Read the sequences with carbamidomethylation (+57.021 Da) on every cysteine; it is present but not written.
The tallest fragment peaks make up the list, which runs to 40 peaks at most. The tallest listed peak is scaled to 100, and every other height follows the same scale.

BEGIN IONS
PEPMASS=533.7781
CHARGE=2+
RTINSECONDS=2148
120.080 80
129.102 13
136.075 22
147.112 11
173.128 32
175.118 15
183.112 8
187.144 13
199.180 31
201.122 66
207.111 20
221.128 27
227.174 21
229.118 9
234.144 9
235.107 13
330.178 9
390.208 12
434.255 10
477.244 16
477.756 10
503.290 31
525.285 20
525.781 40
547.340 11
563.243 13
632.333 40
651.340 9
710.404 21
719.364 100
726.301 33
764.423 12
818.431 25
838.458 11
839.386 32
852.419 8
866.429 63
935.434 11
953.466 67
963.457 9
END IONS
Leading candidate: LSFSEINTR
ID confidence: confident, 99%
Molecular formula: C46H75N13O16
Theoretical neutral mass: 1065.5455 Da
Precursor error: -3.6 ppm
Matched intensity: 56%
Source protein: Polypeptide N-acetylgalactosaminyltransferase 5 (GALNT5, Q7Z7M9)
Explained peaks: 120.080 [immonium F] | 173.128 [a2] | 175.118 [y1] | 183.112 [b2-H2O] | 201.122 [b2] | 207.111 [int SF-CO] | 235.107 [int SF] | 330.178 [b3-H2O] | 390.208 [y3] | 503.290 [y4] | 632.333 [y5] | 719.364 [y6] | 866.429 [y7] | 953.466 [y8]

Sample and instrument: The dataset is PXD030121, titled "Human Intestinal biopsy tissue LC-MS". The specimen is from Homo sapiens. Protease for the digest: trypsin. Measured on Orbitrap Exploris 480 (HCD).